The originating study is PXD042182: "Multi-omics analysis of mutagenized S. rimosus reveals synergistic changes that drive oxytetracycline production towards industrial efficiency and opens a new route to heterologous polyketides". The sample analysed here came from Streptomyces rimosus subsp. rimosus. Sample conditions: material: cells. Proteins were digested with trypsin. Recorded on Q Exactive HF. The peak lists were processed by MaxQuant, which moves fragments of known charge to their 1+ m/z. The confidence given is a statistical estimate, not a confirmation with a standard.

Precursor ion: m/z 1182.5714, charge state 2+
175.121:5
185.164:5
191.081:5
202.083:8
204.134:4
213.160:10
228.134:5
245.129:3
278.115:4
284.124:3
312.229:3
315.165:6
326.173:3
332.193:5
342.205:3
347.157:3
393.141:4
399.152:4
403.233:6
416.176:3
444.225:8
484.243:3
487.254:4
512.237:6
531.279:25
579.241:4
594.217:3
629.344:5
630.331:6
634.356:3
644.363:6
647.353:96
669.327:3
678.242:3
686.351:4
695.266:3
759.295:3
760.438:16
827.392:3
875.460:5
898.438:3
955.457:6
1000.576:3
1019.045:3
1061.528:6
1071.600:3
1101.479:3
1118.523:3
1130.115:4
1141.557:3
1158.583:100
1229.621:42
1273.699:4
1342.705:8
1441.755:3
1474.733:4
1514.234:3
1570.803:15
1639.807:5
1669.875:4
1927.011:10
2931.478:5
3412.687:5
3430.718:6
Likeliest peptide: SNYNDTVDLLAPGEDIPFAQGK (prob. 99%)
Elemental formula: C104H158N26O37
Intensity explained: 68%
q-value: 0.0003
Protein: Thermophilic serine proteinase (SRIMR7_15125, A0ABY3Z4W2)
Residues: 218-239
Species: Streptomyces rimosus
Precursor neutral mass: 2363.128 Da
Order not fixed by the main ion series: S1-N2, Y3-D5, D8-L9, G13-E14, P17-F18, G21-K22
Fragment ions: 202.08 b2, 204.13 y2, 245.13 internal-PF, 278.12 internal-NY, 284.12 internal-PGE, 315.17 y3-NH3, 326.17 internal-DIP, 332.19 y3, 342.21 internal-DLL, 393.14 internal-YND, 399.15 internal-PGED, 403.23 y4, 444.23 internal-PFAQ, 512.24 internal-PGEDI, 594.22 b5, 630.33 y6-NH3, 647.35 y6, 678.24 b6-NH3, 695.27 b6, 760.44 y7, 875.46 y8, 1061.53 y10, 1141.56 y11-NH3, 1158.58 y11, 1229.62 y12, 1342.71 y13, 1570.80 y15, 1669.88 y16